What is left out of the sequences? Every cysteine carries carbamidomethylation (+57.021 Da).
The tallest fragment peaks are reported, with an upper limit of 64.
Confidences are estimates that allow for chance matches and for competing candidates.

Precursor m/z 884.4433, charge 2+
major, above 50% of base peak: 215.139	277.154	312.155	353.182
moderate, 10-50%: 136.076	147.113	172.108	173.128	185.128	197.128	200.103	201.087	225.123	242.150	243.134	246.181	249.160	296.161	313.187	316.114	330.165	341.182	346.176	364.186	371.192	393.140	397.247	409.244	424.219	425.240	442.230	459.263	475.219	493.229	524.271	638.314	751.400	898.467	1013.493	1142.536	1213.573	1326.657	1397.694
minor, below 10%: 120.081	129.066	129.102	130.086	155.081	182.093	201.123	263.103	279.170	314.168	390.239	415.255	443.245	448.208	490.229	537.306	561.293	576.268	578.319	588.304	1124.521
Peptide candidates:
1) EIQALAEDFLNDYVK	0.99
Molecular formula: C80H122N18O27
Theoretical neutral mass: 1766.8727 Da
Mass error: -0.4 ppm
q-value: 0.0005
From protein: RNA helicase (LOC118273842, A0A9R0ENI8)
Position in protein: 422-436
Peak assignments: 120.08 [imm. F]; 129.10 [y1-H2O]; 130.09 [y1-NH3]; 136.08 [imm. Y]; 147.11 [y1]; 172.11 [internal-QA-CO]; 185.13 [internal-AL]; 200.10 [internal-QA]; 201.09 [internal-AE]; 215.14 [a2]; 225.12 [b2-H2O]; 242.15 [internal-IQ]; 243.13 [b2]; 246.18 [y2]; 263.10 [internal-DF]; 296.16 [internal-LAE-H2O]; 313.19 [internal-IQA]; 314.17 [internal-LAE]; 316.11 [internal-AED]; 353.18 [b3-H2O]; 371.19 [b3]; 393.14 [internal-NDY]; 409.24 [y3]; 424.22 [b4-H2O]; 442.23 [b4]; 490.23 [internal-DFLN]; 524.27 [y4]; 537.31 [b5-H2O]; 638.31 [y5]; 751.40 [y6]; 898.47 [y7]; 1013.49 [y8]; 1124.52 [y9-H2O]; 1142.54 [y9]; 1213.57 [y10]; 1326.66 [y11]; 1397.69 [y12]

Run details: The study covers Spodoptera frugiperda and Trichoplusia ni. Sample details: strain: Sf21; material: cells; extract: tryptic peptides, high pH reversed-phase prefractionated; method: MaxQuant Andromeda peak list, HCD FTMS. Peptides were produced with trypsin as the protease. Charge deconvolution was applied to those fragments whose charge was readable.